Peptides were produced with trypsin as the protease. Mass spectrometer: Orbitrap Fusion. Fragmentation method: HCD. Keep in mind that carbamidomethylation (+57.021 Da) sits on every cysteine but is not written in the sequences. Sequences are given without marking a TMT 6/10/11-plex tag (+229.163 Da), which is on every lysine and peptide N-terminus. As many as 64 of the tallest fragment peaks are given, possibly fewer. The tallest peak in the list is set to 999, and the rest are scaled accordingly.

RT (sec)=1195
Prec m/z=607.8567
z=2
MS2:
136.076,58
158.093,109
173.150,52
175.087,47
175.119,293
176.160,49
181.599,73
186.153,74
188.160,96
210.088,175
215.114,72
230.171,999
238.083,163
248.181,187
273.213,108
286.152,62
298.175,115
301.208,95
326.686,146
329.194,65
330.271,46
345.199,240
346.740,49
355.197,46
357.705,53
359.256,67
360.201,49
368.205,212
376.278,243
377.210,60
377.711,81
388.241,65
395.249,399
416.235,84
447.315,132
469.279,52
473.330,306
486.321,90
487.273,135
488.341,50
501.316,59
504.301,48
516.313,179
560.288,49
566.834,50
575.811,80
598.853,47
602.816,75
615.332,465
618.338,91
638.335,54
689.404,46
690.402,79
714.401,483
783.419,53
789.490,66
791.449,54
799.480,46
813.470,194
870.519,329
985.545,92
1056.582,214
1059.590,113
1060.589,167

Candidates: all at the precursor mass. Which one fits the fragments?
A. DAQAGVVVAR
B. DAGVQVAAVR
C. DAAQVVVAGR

Candidate C, DAAQVVVAGR. Matching the b and y ions to the spectrum gives 6 for A, 5 for B and 10 for C.

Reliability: confident
What each peak is: 158.093 (y1-17) | 175.119 (y1) | 215.114 (y2-17) | 230.171 (intact tag) | 286.152 (y3-17) | 345.199 (b1) | 388.241 (a2) | 416.235 (b2) | 487.273 (b3) | 501.316 (y5) | 598.853 (p-18(2+)) | 615.332 (b4) | 714.401 (b5) | 799.480 (y8) | 813.470 (b6) | 870.519 (y9)